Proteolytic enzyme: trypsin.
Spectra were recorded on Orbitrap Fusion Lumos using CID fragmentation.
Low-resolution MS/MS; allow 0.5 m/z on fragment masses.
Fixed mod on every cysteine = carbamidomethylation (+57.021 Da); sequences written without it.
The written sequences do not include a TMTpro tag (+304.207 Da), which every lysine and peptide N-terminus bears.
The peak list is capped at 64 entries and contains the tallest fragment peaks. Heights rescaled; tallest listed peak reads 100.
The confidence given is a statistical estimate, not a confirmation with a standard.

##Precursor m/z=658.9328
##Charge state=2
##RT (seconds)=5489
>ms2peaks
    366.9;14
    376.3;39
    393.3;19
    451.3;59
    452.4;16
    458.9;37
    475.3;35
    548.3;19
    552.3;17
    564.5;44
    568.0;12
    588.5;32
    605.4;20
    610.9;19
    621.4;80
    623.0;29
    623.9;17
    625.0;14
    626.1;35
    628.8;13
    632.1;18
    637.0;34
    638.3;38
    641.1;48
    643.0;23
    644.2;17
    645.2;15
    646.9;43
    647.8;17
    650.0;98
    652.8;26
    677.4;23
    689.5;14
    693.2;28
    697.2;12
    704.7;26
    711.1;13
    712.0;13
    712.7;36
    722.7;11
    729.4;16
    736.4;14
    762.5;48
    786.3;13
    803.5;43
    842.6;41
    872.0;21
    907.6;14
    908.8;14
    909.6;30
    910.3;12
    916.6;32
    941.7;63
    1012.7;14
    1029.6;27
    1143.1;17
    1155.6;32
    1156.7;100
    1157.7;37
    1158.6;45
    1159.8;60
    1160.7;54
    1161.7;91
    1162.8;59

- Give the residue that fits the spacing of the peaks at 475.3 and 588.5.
  The peaks are 113.2 apart, matching leucine or isoleucine (L/I) with residue mass 113.1.

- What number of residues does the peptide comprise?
  The peptide is 9 residues long.

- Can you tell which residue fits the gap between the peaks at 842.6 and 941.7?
  The difference is 99.1, which corresponds to valine (V), residue mass 99.1.

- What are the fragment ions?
  y6 729.4 | y7 842.6 | y8 941.7 | b1 376.3 | b2 475.3 | b3 588.5 | b4 689.5 | b5 803.5 | b6 916.6 | b7 1029.6 | b7-NH3 1012.7 | prec-H2O++ 650.0

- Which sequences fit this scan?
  {"AVITNILLR": 0.99}

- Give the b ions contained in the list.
  b1, b2, b3, b4, b5, b6 and b7.

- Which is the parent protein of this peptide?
  Actin filament-associated protein 1 (AFAP1, Q8N556), residues 29 to 37.

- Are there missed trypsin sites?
  Zero missed sites.